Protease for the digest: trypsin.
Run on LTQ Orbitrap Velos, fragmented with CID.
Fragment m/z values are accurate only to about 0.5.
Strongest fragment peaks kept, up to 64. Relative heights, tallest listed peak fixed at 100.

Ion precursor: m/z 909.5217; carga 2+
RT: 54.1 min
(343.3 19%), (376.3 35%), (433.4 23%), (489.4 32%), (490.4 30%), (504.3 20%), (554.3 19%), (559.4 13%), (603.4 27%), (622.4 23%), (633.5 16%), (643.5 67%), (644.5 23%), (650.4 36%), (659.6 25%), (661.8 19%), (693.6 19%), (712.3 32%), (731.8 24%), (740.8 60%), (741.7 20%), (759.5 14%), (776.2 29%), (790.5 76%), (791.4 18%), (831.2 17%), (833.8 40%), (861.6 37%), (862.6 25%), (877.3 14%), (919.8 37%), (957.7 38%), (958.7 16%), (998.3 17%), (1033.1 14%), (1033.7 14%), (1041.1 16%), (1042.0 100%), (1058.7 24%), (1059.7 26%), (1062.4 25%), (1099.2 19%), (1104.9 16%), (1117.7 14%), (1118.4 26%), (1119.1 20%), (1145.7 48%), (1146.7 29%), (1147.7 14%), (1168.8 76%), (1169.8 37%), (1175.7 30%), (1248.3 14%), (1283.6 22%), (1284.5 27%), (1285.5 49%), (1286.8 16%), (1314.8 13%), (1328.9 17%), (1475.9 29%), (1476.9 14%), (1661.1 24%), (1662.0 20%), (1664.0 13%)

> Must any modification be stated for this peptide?
Yes. The peptide carries the following: a TMT 6/10/11-plex tag on the N-terminus, carbamidomethylation on C3 and a TMT 6/10/11-plex tag on K13.

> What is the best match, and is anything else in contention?
* (tmt)-IFC(cam)PNPTGVVAGK(tmt) (very strong, 99%)

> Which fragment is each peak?
* 343.3 = b1+
* 376.3 = y1+
* 433.4 = y2+
* 504.3 = y3+
* 603.4 = y4+
* 622.4 = a3+
* 633.5 = b3-NH3+
* 650.4 = b3+
* 759.5 = y6+
* 861.6 = b5+
* 862.6 = b5+ isotope
* 957.7 = y8+
* 958.7 = y8+ isotope
* 1059.7 = b7+
* 1168.8 = y10+
* 1169.8 = y10+ isotope
* 1314.8 = b10+
* 1328.9 = y11+
* 1475.9 = y12+
* 1476.9 = y12+ isotope

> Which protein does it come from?
NADH-cytochrome b5 reductase (PCAL00307_LOCUS7023, A0A7S3ZRG7), residues 79 to 91.

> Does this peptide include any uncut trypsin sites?
The peptide contains none.

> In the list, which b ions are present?
b1, b3, b5, b7 and b10.

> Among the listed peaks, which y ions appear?
y1, y2, y3, y4, y6, y8, y10, y11 and y12.